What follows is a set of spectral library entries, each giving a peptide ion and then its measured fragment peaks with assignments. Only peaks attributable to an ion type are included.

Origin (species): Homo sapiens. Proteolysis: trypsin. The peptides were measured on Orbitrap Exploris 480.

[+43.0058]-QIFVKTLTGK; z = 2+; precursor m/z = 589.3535
{101.071, 25}[immonium Q] {120.081, 100}[immonium F] {129.103, 84}[y1-H2O] {144.077, 19}[a1] {147.113, 24}[y1] {172.072, 83}[b1]
{204.134, 17}[y2] {285.157, 29}[b2] {447.276, 15}[y8 2+] {503.821, 16}[y9 2+] {580.841, 62}[prec-NH3 2+] {647.413, 31}[y6]
{746.486, 37}[y7] {893.548, 64}[y8] {1006.632, 37}[y9]
Chance of being right: 90%

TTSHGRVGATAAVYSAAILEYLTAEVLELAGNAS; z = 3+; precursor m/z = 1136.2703
{102.055, 5}[immonium E] {110.072, 6}[immonium H] {136.076, 18}[immonium Y] {172.072, 7}[int(GN)] {177.087, 6}[y2] {186.088, 6}[int(NA)]
{243.110, 11}[int(AGN)] {243.136, 5}[int(LE)] {330.140, 5}[y4-H2O] {348.152, 6}[y4] {402.162, 5}[y5-NH3] {419.190, 10}[y5]
{520.271, 6}[b11 2+] {532.275, 8}[y6] {555.789, 22}[b12 2+] {605.324, 31}[b13 2+] {661.318, 6}[y7] {686.856, 19}[b14 2+]
{721.368, 12}[b7-H2O] {730.372, 17}[b15 2+] {756.886, 36}[b16-H2O 2+] {765.891, 21}[b16 2+] {774.407, 4}[y8] {796.422, 5}[b8]
{801.409, 100}[b17 2+] {857.953, 56}[b18 2+] {914.495, 32}[b19 2+] {968.506, 7}[b10] {979.015, 43}[b20 2+] {1060.555, 26}[b21 2+]
{1117.096, 18}[b22 2+] {1158.611, 7}[b23-H2O 2+] {1167.618, 8}[b23 2+] {1194.119, 7}[b24-H2O 2+] {1203.149, 4}[b24 2+] {1209.637, 6}[b13]
{1267.665, 12}[b25 2+] {1317.198, 9}[b26 2+] {1373.737, 6}[b27 2+] {1438.262, 9}[b28 2+]
Chance of being right: 99%

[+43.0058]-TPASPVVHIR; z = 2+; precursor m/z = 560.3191
{110.071, 10}[immonium H] {175.119, 10}[y1] {224.103, 10}[b2-H2O] {256.129, 28}[int(PAS)] {313.151, 7}[b3] {360.730, 11}[y6 2+]
{395.242, 12}[y7-H2O 2+] {404.246, 16}[y7 2+] {425.261, 7}[y3] {479.284, 8}[y9-H2O 2+] {488.291, 100}[y9 2+] {524.331, 9}[y4]
{551.802, 9}[prec-NH3 2+] {720.453, 78}[y6] {807.486, 41}[y7] {878.526, 25}[y8]
Chance of being right: 90%

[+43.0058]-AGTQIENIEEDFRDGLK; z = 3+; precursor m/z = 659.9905
{101.071, 37}[immonium Q] {102.055, 29}[immonium E] {115.050, 31}[b1] {120.081, 64}[immonium F] {129.102, 100}[y1-H2O] {130.086, 12}[y1-NH3]
{147.113, 27}[y1] {172.072, 12}[b2] {255.109, 16}[b3-H2O] {273.120, 16}[b3] {317.220, 12}[y3] {668.332, 24}[y11 2+]
{723.852, 30}[y12-H2O 2+] {732.853, 80}[y12 2+] {735.414, 15}[y6] {780.393, 15}[y13-H2O 2+] {789.396, 96}[y13 2+] {844.425, 13}[y14-H2O 2+]
{844.917, 32}[y14-NH3 2+] {850.448, 12}[y7] {853.425, 41}[y14 2+] {932.460, 50}[y16 2+] {979.484, 16}[y8] {1108.527, 24}[y9]
Chance of being right: 85%

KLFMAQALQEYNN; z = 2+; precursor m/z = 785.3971
{101.071, 20}[immonium Q] {102.055, 24}[immonium E] {120.081, 38}[immonium F] {133.061, 31}[y1] {136.076, 100}[immonium Y] {229.093, 10}[y2-H2O]
{230.077, 29}[y2-NH3] {247.104, 69}[y2] {258.110, 15}[int(QE)] {278.114, 22}[int(YN)] {313.188, 8}[int(QAL)] {389.257, 9}[b3]
{393.140, 18}[y3-NH3] {410.167, 20}[y3] {516.293, 8}[b9 2+] {520.296, 15}[b4] {580.812, 18}[b10 2+] {591.335, 20}[b5]
{650.242, 8}[y5-NH3] {662.335, 9}[b11 2+] {667.268, 12}[y5] {719.391, 33}[b6] {773.394, 8}[b7-NH3] {776.388, 14}[prec-H2O 2+]
{776.880, 18}[prec-NH3 2+] {790.429, 41}[b7] {903.515, 61}[b8] {1031.571, 51}[b9] {1143.589, 15}[b10-NH3] {1160.616, 76}[b10]
{1323.682, 43}[b11]
Chance of being right: 99%

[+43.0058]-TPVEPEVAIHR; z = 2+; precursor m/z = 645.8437
{175.119, 10}[y1] {224.103, 7}[b2-H2O] {326.171, 35}[int(PVE)] {341.183, 6}[b3] {411.235, 9}[y7 2+] {466.752, 10}[y8-H2O 2+]
{475.758, 5}[y8 2+] {496.299, 6}[y4] {573.818, 65}[y10 2+] {595.369, 5}[y5] {637.334, 7}[prec-NH3 2+] {821.464, 100}[y7]
{950.507, 31}[y8] {1049.572, 10}[y9]
Chance of being right: 90%